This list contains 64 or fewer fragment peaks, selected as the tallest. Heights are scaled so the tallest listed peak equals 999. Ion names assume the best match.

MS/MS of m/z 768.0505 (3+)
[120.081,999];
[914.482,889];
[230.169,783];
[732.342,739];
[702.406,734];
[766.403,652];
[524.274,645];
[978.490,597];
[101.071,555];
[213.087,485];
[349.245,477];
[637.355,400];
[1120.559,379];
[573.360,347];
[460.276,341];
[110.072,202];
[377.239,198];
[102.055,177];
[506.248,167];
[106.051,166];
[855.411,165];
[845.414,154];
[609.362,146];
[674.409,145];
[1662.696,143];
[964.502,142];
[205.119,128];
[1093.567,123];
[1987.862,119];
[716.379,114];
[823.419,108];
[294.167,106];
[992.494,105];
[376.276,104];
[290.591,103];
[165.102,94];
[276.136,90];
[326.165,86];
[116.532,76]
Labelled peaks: 101.071 = immonium Q | 102.055 = immonium E | 106.051 = y(1) | 110.072 = immonium H | 120.081 = immonium F | 205.119 = y(2) | 230.169 = tag ion | 349.245 = a(1) | 377.239 = b(1) | 460.276 = b(2)-CH4SO | 506.248 = int. HRPD | 524.274 = b(2) | 573.360 = b(3)-CH4SO | 609.362 = a(3) | 637.355 = b(3) | 702.406 = b(4)-CH4SO | 732.342 = int. PDPEHR | 766.403 = b(4) | 855.411 = b(12)++ | 914.482 = b(6)-CH4SO | 978.490 = b(6)
Sequence: [TMT6plex]-FM[Oxidation]LEPDPEHRPDIFQVS 0.99
Modified residues: a TMT 6/10/11-plex tag on the N-terminus and oxidation on M2
Error: -0.3 ppm
Explained intensity: 78%
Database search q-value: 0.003
Measured neutral mass: 2301.130 Da
Specificity: one end was not made by the enzyme
Order not fixed by the main ion series: P5-D6, P7-D12, I13-Q15

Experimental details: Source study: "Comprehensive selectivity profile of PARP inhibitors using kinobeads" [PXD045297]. The sample under study is from Homo sapiens. Recorded for this sample: material: lysate mix of HEK293, K-562, HepG2 cells and placenta; method: kinobeads pull-down, TMT labelled. Cleavage enzyme: trypsin.